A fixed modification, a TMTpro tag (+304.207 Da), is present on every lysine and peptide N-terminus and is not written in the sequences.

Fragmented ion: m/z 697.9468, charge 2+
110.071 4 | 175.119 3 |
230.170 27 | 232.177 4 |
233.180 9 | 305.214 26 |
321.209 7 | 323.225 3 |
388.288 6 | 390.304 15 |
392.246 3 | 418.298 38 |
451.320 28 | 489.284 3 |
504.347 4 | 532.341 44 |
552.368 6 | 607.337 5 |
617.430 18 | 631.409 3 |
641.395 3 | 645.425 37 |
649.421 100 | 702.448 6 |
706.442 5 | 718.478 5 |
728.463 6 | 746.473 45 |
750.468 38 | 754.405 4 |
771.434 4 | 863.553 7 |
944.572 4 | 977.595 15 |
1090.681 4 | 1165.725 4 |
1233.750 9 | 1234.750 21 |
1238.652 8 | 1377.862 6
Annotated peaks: 451.32 (y1 +K); 552.37 (y2 +T); 649.42 (y3 +P); 750.47 (y4 +T); 863.55 (y5 +I); 977.60 (y6 +N); 418.30 (b1 +L); 532.34 (b2 +N); 645.43 (b3 +I); 746.47 (b4 +T); 944.57 (b6 +PT); 631.41 (y3-H2O); 728.46 (b4-H2O); 390.30 (a1); 504.35 (a2); 617.43 (a3); 718.48 (a4); 305.21 (tag ion)
Candidates: {"LNITPTK": "99%"}
Molecular formula: C51[13C]14H113N11[15N]4O17; Calculated mass: 1393.8790 Da; Precursor mass error: +0.0 ppm; Protein match: Transcription elongation factor SPT6 (Supt6h, Q62383); Species: Mus musculus; Measured neutral mass: 1393.879 Da

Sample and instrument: The sample analysed here came from Mus musculus. Sample details: strain: C57BL/6J; genotype: wild type; mixed in run: ages 6, 15, 24 and 30 months. The sample was digested using trypsin. Instrument used: Orbitrap Fusion Lumos.